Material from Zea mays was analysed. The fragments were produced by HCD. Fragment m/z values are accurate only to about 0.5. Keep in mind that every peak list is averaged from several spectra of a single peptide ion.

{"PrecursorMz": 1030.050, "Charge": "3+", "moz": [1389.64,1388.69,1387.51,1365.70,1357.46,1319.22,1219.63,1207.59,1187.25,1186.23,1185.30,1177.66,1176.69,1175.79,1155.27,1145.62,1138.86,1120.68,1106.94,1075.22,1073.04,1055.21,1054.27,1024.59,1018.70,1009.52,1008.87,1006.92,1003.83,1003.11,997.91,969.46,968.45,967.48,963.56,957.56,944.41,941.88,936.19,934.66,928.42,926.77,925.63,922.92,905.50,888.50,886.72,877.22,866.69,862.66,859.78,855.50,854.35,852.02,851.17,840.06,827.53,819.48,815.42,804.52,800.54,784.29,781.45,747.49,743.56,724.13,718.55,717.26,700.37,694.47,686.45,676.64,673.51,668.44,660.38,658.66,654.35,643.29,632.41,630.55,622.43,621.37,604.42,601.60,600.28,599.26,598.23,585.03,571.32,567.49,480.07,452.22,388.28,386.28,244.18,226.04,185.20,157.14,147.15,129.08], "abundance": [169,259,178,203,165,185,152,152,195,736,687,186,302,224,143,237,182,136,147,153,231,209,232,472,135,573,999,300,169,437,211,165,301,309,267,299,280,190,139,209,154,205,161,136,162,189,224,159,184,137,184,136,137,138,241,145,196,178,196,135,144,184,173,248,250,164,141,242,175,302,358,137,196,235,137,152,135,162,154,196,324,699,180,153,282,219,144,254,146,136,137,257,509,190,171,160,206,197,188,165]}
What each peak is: 129.08 is y1-H2O+ | 147.15 is y1+ | 157.14 is a2+ or b3++ | 185.20 is b2+ | 452.22 is y4+ | 668.44 is y6+ | 694.47 is b12++ | 781.45 is y7+ | 944.41 is y8+ | 1138.86 is y19++ | 1207.59 is y20++ | 1319.22 is b22++ | 1387.51 is b12+ | 1388.69 is y23++
Possible peptides:
* ALQDC[+57.0215]SHDDDDDC[+57.0215]DEEHSYLTDM[+15.9949]GTK (90%)
Elemental formula: C120H178N34O56S3
Residues the ladder does not order: A1-L2, D4-S6, C13-S18, T21-D22, M23-T25